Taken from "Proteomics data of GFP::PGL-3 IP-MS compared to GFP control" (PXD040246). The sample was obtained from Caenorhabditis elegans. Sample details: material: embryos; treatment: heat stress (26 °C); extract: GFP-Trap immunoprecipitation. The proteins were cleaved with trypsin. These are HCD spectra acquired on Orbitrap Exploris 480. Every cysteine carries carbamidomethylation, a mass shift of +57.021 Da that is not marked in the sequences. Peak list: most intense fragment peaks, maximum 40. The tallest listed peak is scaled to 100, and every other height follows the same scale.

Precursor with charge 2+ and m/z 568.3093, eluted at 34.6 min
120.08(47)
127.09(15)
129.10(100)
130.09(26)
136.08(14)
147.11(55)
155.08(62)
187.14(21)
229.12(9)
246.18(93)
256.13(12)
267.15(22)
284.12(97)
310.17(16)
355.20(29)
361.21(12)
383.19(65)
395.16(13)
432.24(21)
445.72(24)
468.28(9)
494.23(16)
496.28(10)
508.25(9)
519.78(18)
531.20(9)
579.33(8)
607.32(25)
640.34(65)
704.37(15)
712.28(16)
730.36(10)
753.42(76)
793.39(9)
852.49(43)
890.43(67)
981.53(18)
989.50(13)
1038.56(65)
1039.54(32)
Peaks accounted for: 129.10 [y1-H2O], 284.12 [b3], 246.18 [y2], 753.42 [y7], 890.43 [b9], 640.34 [y6], 1038.56 [y10], 383.19 [b4], 155.08 [b2], 147.11 [y1], 852.49 [y8], 355.20 [a4], 130.09 [y1-NH3], 445.72 [b9++], 432.24 [y4], 981.53 [y9], 519.78 [y10++], 704.37 [b7], 127.09 [a2], 989.50 [b10], 395.16 [AHAD internal], 256.13 [a3], 361.21 [y3], 496.28 [b5], 468.28 [a5], 229.12 [EV internal]
What it could be: {"PGEVIAHADVK": "99%"}
Modifications: none; Elemental formula: C50H82N14O16; Theoretical neutral mass: 1134.6033 Da; Error: +0.6 ppm; Cleavages seen: 9 of 10; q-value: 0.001; Organism: Caenorhabditis elegans; Precursor neutral mass: 1134.604 Da; Order not fixed by the main ion series: A6-H7